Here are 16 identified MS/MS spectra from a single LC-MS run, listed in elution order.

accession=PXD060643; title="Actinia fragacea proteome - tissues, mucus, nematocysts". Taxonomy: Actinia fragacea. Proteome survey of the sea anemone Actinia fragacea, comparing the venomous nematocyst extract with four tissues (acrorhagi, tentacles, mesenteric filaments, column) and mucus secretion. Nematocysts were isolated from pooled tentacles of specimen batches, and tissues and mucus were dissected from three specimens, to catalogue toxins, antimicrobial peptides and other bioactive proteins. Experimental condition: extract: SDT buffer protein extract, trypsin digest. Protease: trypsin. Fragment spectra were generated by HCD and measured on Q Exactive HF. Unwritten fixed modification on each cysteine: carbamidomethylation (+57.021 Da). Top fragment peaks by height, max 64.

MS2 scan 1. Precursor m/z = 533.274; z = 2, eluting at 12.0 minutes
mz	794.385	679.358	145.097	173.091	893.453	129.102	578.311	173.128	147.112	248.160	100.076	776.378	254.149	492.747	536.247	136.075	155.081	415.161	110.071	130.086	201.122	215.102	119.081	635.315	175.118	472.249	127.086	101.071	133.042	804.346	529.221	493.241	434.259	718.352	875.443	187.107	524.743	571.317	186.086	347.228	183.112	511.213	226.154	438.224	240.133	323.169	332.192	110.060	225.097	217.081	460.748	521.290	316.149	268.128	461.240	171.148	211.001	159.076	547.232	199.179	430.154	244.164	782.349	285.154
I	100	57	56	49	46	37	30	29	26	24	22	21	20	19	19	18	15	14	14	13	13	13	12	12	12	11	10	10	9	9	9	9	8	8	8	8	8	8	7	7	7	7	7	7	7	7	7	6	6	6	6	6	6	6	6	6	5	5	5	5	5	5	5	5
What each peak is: y1-H2O 129.102 | y1-NH3 130.086 | a2 145.097 | y1 147.112 | b2-H2O 155.081 | internal TG 159.076 | b2 173.091 | internal TV-CO 173.128 | internal TV-H2O 183.112 | internal SV 187.107 | internal TV 201.122 | internal VD 215.102 | internal DT 217.081 | a3 244.164 | y2 248.160 | b3-H2O 254.149 | internal TVD 316.149 | y3 347.228 | y4 434.259 | y9-H2O^2 438.224 | y5 521.290 | y6 578.311 | y7 679.358 | y8-H2O 776.378 | y8 794.385 | y9-H2O 875.443 | y9 893.453
Likeliest peptide: ATVDTGSSVTK - 0.99

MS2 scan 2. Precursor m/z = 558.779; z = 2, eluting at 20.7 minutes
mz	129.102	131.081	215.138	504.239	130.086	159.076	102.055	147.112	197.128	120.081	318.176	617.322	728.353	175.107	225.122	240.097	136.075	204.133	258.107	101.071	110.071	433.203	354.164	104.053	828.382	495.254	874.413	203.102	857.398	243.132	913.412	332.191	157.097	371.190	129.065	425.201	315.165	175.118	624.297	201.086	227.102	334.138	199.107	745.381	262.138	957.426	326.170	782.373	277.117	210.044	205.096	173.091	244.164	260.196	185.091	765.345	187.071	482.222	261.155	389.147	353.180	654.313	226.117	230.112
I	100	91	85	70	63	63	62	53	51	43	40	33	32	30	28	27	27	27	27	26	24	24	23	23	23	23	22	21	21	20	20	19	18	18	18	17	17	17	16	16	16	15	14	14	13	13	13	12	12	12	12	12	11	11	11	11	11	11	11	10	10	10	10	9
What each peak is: immonium Q 101.071 | a1 102.055 | y1-H2O 129.102 | y1-NH3 130.086 | y1 147.112 | a2 215.138 | b2-H2O 225.122 | b2 243.132 | y2 261.155 | y3 318.176 | internal LEQ-H2O 353.180 | b3-H2O 354.164 | internal LEQ 371.190 | y4 433.203 | b4-H2O 482.222 | y5 504.239 | y6 617.322 | y7-NH3 728.353 | y7 745.381 | y8-NH3 857.398
Likeliest peptide: ELEQIADGNK - 0.99

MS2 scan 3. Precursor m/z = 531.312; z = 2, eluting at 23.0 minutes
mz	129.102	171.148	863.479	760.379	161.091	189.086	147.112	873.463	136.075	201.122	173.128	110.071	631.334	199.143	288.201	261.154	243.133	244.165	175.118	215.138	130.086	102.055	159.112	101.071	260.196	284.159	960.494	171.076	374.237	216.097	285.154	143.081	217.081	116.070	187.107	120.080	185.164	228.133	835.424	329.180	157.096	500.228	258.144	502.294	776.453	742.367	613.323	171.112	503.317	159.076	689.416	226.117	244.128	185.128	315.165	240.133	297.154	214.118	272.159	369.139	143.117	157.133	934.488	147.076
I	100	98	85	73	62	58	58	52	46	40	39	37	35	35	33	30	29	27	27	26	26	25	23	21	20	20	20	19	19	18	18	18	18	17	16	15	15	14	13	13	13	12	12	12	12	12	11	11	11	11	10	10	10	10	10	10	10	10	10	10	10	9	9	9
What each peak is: y1-H2O 129.102 | y1-NH3 130.086 | y1 147.112 | a2 171.148 | b2 199.143 | internal VTG-H2O 240.133 | internal VTG 258.144 | y5 503.317 | y7 689.416 | y8 776.453 | y9 863.479
Likeliest peptide: VVSSSVTGVVK - 0.99

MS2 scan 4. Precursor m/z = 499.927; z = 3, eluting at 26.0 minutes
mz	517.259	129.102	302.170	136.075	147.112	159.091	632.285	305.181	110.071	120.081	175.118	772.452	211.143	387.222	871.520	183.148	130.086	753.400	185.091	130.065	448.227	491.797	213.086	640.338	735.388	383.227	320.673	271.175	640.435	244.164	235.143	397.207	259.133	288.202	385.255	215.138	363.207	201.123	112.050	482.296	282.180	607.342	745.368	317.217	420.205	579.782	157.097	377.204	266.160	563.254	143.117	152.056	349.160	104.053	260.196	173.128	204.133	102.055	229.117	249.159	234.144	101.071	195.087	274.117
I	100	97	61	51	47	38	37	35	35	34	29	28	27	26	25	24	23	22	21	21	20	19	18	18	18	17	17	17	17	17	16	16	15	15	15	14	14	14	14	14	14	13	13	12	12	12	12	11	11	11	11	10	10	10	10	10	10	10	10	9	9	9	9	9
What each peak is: immonium H 110.071 | y1-H2O 129.102 | y1-NH3 130.086 | y1 147.112 | immonium W 159.091 | y2 204.133 | y5^2 259.133 | b2 266.160 | internal TLS 302.170 | y3 305.181 | b6^2 377.204 | y4 420.205 | y5 517.259 | y6 632.285 | b6-H2O 735.388 | y7 745.368 | b6 753.400
Likeliest peptide: KHTLSWIDPDTGK - 0.99

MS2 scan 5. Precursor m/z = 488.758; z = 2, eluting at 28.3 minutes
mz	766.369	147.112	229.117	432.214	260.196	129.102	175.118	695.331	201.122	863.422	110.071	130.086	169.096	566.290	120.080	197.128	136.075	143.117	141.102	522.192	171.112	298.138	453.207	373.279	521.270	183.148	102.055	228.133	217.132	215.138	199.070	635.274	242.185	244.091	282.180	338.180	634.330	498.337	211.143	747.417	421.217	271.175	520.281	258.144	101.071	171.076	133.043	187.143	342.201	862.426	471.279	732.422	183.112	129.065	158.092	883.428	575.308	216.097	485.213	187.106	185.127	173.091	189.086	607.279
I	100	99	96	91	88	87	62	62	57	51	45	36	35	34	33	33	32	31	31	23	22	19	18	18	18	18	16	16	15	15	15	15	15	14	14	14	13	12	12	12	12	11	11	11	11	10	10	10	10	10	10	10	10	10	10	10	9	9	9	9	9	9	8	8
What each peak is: immonium E 102.055 | immonium Y 136.075 | y1-NH3 158.092 | y1 175.118 | a2 183.148 | b2 211.143 | b3 282.180 | internal PAE 298.138 | y7^2 432.214 | y3 453.207 | y4 566.290 | y5 695.331 | y6 766.369 | y7 863.422
Likeliest peptide: IPAEIYDR - 0.99

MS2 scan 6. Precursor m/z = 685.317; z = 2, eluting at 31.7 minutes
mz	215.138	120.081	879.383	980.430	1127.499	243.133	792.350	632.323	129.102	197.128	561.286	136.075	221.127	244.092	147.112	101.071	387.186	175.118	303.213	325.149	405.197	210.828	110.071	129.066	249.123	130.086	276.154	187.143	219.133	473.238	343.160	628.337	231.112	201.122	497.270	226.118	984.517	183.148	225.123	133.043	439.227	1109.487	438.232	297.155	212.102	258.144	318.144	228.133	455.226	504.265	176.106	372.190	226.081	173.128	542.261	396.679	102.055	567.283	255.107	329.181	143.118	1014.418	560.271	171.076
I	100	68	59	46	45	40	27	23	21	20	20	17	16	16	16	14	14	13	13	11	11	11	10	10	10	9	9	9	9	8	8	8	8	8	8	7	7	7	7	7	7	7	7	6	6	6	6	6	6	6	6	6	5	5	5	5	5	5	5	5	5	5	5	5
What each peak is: internal AG-CO 101.071 | a1 102.055 | immonium F 120.081 | internal AG 129.066 | y1-H2O 129.102 | y1-NH3 130.086 | immonium C(cam) 133.043 | y1 147.112 | a2 215.138 | internal FT-CO 221.127 | b2-H2O 225.123 | internal AGV 228.133 | internal FT-H2O 231.112 | b2 243.133 | internal FT 249.123 | y2-H2O 258.144 | y2 276.154 | b3-H2O 372.190 | y3-H2O 387.186 | y7^2 396.679 | y3 405.197 | b4-H2O 473.238 | y4 504.265 | b5-H2O 560.271 | y5 561.286 | y6 632.323 | y7 792.350 | y8 879.383 | y9 980.430 | y10-H2O 1109.487 | y10 1127.499
Likeliest peptide: EIFTSCAGVEEK - 0.99

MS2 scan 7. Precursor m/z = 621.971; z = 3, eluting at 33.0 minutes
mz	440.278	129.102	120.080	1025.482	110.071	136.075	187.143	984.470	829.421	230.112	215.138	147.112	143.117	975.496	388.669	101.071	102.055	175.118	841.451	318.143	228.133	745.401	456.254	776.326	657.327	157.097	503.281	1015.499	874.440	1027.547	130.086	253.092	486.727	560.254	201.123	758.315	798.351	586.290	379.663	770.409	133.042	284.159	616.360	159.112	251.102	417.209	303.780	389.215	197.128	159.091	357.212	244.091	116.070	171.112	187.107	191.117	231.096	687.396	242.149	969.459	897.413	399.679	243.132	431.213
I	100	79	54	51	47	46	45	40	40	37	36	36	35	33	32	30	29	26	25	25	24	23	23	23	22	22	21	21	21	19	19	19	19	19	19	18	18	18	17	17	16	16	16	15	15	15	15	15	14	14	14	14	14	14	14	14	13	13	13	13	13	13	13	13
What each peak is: immonium Q 101.071 | immonium E 102.055 | immonium H 110.071 | y1-H2O 129.102 | y1-NH3 130.086 | a2 143.117 | y1 147.112 | b2 171.112 | y3-NH3 357.212 | b7-H2O^2 379.663 | b7^2 388.669 | internal ESIT 431.213 | b9-H2O^2 486.727 | y4 503.281 | b5 560.254 | y5 616.360 | y6 745.401 | b7-H2O 758.315 | b7 776.326 | y7 874.440 | y8 975.496
Likeliest peptide: AVHDHESITEELEQVK - 0.99

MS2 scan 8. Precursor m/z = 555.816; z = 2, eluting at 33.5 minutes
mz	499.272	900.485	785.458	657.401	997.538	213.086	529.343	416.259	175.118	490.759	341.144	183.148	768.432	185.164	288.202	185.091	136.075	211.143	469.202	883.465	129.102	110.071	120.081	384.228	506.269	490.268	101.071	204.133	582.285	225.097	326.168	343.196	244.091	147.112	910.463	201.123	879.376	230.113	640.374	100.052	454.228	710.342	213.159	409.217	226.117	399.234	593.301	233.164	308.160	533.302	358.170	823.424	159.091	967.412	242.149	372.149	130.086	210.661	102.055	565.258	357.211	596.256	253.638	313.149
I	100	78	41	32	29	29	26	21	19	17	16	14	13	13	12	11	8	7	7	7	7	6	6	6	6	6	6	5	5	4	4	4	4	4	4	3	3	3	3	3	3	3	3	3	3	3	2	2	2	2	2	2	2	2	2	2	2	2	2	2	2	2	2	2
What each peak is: immonium Q 101.071 | y1 175.118 | a2 183.148 | internal PD-CO 185.091 | b2 211.143 | internal PD 213.086 | internal DQ 244.091 | b3-H2O 308.160 | b3 326.168 | internal PDQ 341.144 | internal DQQ 372.149 | b4 454.228 | internal PDQQ 469.202 | y9-H2O^2 490.268 | y9-NH3^2 490.759 | y9^2 499.272 | y5 529.343 | b5-NH3 565.258 | b5 582.285 | y6-NH3 640.374 | y6 657.401 | y7-NH3 768.432 | y7 785.458 | y8-NH3 883.465 | y8 900.485 | y9 997.538
Likeliest peptide: LPDQQVGVVR - 0.99

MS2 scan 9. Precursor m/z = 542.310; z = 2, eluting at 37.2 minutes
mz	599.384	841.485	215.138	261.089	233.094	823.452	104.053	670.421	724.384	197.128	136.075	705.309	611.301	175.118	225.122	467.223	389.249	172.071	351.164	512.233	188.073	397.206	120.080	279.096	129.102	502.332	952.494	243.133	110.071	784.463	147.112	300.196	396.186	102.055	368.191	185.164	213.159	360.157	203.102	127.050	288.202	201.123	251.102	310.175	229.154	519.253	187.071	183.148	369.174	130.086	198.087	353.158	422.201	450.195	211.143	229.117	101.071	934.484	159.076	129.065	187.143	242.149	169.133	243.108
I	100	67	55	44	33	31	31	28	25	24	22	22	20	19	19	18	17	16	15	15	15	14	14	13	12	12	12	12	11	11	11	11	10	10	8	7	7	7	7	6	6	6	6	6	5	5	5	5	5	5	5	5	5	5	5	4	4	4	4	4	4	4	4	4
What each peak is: a1 102.055 | internal GN 172.071 | y1 175.118 | internal PL-CO 183.148 | internal PL 211.143 | a2 215.138 | b2-H2O 225.122 | internal GNA 243.108 | b2 243.133 | y2 288.202 | y5^2 300.196 | y3 389.249 | b4-H2O 396.186 | b5-H2O 467.223 | y4 502.332 | y5 599.384 | y6 670.421 | y7 784.463 | y8 841.485
Likeliest peptide: ELGNAPLTIR - 0.99
Probably co-isolated: MEVLVDSYK (2+), giving y1 147.112 | b2 261.089 | y2 310.175 | b3 360.157 | y3 397.206 | y4 512.233 | y5 611.301 | y6 724.384 | y7 823.452 | y8 952.494

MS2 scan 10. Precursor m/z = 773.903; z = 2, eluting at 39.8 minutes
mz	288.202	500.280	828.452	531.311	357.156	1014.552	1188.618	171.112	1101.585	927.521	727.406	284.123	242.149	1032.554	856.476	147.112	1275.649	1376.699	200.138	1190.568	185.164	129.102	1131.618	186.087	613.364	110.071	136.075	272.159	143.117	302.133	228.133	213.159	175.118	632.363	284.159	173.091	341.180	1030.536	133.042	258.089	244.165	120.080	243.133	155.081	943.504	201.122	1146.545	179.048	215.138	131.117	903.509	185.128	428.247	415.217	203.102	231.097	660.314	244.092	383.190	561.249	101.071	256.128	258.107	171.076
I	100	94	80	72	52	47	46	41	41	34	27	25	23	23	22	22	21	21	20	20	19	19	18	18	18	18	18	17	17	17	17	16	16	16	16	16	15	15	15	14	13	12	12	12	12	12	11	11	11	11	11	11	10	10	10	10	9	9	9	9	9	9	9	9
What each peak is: a2 143.117 | internal AT-H2O 155.081 | b2 171.112 | internal AT 173.091 | y1 175.118 | internal NI-CO 200.138 | internal VT 201.122 | internal NI 228.133 | a3 244.165 | b3 272.159 | y2 288.202 | b4-H2O 341.180 | internal VTNI 428.247 | y4 500.280 | y5 613.364 | y6 727.406 | y7 828.452 | y8 927.521 | y9 1014.552 | y10 1101.585 | y11 1188.618 | y12 1275.649 | y13 1376.699
Likeliest peptide: VATSSSSVTNIPDLR - 0.99

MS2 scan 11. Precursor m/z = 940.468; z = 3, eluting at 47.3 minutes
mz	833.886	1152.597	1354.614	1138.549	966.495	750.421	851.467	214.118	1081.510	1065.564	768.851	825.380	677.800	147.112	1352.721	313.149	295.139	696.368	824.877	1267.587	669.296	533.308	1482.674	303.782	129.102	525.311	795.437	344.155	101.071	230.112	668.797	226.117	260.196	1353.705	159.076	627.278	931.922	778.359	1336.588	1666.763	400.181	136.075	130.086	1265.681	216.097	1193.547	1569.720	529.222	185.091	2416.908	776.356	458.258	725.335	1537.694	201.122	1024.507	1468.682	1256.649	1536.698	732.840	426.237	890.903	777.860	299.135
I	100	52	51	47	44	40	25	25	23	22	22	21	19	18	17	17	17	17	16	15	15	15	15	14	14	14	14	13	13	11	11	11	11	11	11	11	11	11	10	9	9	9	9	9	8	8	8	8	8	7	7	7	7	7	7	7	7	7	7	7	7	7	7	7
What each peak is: immonium Q 101.071 | y1-H2O 129.102 | y1-NH3 130.086 | y1 147.112 | b2 159.076 | internal LS 201.122 | internal PQ 226.117 | b3 230.112 | b4 344.155 | y7^2 426.237 | y4 525.311 | b13^2 627.278 | b14-H2O^2 668.797 | b14-H2O^2 isotope 669.296 | b14^2 677.800 | b15-H2O^2 725.335 | y6 750.421 | b16-H2O^2 768.851 | b16^2 777.860 | b16^2 isotope 778.359 | y7 851.467 | y8 966.495 | y9 1065.564 | b11 1081.510 | y10 1152.597 | y11 1265.681 | b14-H2O 1336.588 | y12 1352.721 | b16-H2O 1536.698 | b16-NH3 1537.694
Likeliest peptide: TGANPGFHEAVGDTLSLSVDTPQHLQK - 0.98

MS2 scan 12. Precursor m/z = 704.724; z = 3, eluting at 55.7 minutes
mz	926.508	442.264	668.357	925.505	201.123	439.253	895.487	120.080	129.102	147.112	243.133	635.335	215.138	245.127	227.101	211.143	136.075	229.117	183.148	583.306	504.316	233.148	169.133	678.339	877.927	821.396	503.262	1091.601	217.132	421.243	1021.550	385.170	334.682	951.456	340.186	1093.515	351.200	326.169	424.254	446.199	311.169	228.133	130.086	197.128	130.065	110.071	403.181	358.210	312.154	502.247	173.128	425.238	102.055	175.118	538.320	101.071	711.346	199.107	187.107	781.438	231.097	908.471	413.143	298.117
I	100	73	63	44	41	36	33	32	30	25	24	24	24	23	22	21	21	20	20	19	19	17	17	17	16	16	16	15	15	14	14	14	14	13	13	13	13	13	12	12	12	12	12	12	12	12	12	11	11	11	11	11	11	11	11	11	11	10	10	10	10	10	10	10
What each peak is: immonium E 102.055 | y1-H2O 129.102 | y1-NH3 130.086 | y1 147.112 | a2 183.148 | b2 211.143 | internal PVN 311.169 | y6-NH3^2 326.169 | y6^2 334.682 | b3 340.186 | b4-H2O 421.243 | y4-H2O 424.254 | y4-NH3 425.238 | b4 439.253 | y4 442.264 | internal PKEDL 583.306 | y6 668.357 | y7 781.438 | y8 895.487 | b8 908.471 | b9 1021.550 | y10 1091.601
Likeliest peptide: LPEVPKEDLPVNLPEPPTK - 0.99

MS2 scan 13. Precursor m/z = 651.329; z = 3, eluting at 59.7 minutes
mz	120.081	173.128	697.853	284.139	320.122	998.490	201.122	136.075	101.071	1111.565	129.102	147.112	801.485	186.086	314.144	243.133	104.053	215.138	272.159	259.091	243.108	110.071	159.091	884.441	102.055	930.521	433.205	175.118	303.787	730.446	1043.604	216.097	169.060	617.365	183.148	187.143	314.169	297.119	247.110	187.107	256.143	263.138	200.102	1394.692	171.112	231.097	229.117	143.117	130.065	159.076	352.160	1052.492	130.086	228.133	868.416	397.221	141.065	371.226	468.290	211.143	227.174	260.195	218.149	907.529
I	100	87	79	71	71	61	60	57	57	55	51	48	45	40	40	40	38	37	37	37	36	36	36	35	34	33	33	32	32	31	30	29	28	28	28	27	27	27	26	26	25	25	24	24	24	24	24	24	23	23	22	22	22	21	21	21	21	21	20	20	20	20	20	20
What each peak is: immonium Q 101.071 | immonium E 102.055 | immonium M 104.053 | immonium H 110.071 | y1-H2O 129.102 | y1-NH3 130.086 | y1 147.112 | immonium W 159.091 | b2-NH3 169.060 | b2 186.086 | y2-NH3 201.122 | y2 218.149 | b3-NH3 297.119 | b3 314.144 | internal LPW 397.221 | y4 468.290 | y12^2 697.853 | y8 884.441 | y9 998.490 | y10 1111.565 | y12 1394.692
Likeliest peptide: ANQMLPWLNSAEEHLAK - 0.99

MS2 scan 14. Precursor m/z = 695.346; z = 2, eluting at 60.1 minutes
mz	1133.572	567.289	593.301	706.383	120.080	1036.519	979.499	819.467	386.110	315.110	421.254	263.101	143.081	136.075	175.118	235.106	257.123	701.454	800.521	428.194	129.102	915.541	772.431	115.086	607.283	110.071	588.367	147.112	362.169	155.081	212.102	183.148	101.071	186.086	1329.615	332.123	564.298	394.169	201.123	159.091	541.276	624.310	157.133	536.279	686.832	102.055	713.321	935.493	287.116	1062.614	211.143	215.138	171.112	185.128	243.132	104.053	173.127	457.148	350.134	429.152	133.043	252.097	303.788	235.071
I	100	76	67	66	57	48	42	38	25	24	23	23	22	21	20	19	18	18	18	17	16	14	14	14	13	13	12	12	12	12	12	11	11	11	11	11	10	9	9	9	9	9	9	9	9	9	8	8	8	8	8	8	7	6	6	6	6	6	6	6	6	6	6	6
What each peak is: a2 115.086 | immonium F 120.080 | immonium C(cam) 133.043 | b2 143.081 | internal PG 155.081 | internal LG 171.112 | y1 175.118 | internal AN 186.086 | internal NP 212.102 | internal DF-CO 235.106 | b3 257.123 | internal DF 263.101 | internal PGC 315.110 | internal DFV 362.169 | b5-NH3 394.169 | y3 421.254 | internal PGCL 428.194 | internal NPGC 429.152 | y4 536.279 | internal PGCLL 541.276 | y10^2 567.289 | y5 593.301 | y11^2 624.310 | precursor-NH3^2 686.832 | y6 706.383 | y7 819.467 | y8 979.499 | y9 1036.519 | y10 1133.572
Likeliest peptide: AANPGCLLGDFVR - 0.99

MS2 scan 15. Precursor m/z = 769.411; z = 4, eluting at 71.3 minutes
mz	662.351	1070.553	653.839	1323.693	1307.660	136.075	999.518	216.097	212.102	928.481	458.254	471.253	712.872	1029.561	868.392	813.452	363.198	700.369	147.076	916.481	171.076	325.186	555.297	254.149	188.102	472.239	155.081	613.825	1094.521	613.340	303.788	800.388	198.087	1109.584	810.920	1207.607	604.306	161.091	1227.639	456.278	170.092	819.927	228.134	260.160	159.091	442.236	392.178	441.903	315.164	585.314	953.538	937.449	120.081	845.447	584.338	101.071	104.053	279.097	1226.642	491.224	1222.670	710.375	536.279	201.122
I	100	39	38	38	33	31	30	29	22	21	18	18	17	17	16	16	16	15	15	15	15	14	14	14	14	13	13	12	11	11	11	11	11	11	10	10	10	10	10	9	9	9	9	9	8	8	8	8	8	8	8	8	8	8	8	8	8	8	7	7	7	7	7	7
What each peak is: a1 101.071 | immonium Y 136.075 | internal PG 155.081 | a2 188.102 | b2-H2O 198.087 | internal LS 201.122 | b2 216.097 | internal GVA 228.134 | internal PGV 254.149 | internal YD 279.097 | internal VNT 315.164 | internal PGVA 325.186 | y3 363.198 | internal LYD 392.178 | y13^3 441.903 | y13^3 isotope 442.236 | b9-H2O^2 458.254 | y11^2 585.314 | y5 613.340 | y12^2 613.825 | b12-H2O^2 653.839 | y13^2 662.351 | y6 700.369 | b13-H2O^2 710.375 | y14^2 712.872 | y16-NH3^2 810.920 | y7 813.452 | b8-NH3 845.447 | b9-NH3 916.481 | y8 928.481 | y9 999.518 | b10-NH3 1029.561 | y10 1070.553 | y12 1226.642 | y12 isotope 1227.639 | b12-NH3 1307.660 | y13 1323.693
Likeliest peptide: QSPLVSHLALYDIVNTPGVAADLSHISTR - 0.90

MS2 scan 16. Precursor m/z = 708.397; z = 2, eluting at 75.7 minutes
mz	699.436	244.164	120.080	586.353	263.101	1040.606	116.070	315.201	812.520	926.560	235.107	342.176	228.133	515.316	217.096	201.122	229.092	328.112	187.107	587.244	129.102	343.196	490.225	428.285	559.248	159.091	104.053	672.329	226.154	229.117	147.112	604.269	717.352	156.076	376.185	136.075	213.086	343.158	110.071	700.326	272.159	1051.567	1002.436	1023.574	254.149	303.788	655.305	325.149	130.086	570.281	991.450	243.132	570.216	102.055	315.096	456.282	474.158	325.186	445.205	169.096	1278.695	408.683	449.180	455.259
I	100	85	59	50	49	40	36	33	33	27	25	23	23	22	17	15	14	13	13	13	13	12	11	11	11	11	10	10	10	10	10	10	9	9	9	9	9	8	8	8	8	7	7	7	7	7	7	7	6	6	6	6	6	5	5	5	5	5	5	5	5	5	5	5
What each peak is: immonium F 120.080 | y1-H2O 129.102 | y1-NH3 130.086 | y1 147.112 | internal AP 169.096 | internal SL 201.122 | y2-H2O 226.154 | internal IN 228.133 | internal NN 229.092 | internal DI 229.117 | a2 235.107 | y2 244.164 | internal IAS-H2O 254.149 | b2 263.101 | internal IAS 272.159 | y3 315.201 | internal INN 342.176 | internal DIN 343.158 | internal ASLA 343.196 | b3 376.185 | y4 428.285 | internal INNI 455.259 | b4 490.225 | y5 515.316 | y6 586.353 | b5-NH3 587.244 | b5 604.269 | y7 699.436 | b6-NH3 700.326 | b6 717.352 | y8 812.520 | y9 926.560 | y10-NH3 1023.574 | y10 1040.606
Likeliest peptide: FDINNIIASLAPK - 0.99